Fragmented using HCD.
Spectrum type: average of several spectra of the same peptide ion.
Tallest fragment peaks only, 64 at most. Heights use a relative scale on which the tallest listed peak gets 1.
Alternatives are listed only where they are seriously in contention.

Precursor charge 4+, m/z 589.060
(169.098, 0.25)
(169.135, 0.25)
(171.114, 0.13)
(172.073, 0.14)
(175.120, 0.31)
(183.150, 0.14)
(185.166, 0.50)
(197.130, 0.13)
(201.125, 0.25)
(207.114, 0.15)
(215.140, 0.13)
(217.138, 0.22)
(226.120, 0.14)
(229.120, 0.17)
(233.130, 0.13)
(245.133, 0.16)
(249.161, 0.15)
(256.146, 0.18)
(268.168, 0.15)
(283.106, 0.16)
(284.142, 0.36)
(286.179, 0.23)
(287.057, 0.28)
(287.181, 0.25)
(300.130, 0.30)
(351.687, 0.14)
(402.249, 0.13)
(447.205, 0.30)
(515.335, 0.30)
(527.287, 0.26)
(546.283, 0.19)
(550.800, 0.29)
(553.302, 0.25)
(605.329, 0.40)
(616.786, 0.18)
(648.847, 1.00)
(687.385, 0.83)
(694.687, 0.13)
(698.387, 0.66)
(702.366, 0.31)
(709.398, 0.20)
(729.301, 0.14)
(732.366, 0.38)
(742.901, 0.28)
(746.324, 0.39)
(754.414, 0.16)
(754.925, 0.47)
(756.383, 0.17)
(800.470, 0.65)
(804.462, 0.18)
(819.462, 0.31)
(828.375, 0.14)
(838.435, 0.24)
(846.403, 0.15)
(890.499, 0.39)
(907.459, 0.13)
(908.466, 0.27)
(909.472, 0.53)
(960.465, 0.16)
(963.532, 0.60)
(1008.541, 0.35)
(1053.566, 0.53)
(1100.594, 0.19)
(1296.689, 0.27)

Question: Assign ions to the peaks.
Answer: 819.46 is y7, 890.50 is y8, 1053.57 is y9, 527.29 is y9++, 605.33 is y11++, 1296.69 is y12, 648.85 is y12++, 698.39 is y13++, 754.93 is y14++, 804.46 is y15++, 172.07 is b2, 300.13 is b3, 746.32 is b6, 283.11 is b3-NH3, 729.30 is b6-NH3, 828.38 is b7-NH3, 447.21 is internal-PWY, 546.28 is internal-PWYV

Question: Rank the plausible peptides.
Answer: NGQPWYVLVSGVYASKEEAKK (99%)

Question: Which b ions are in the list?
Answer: b2, b3 and b6.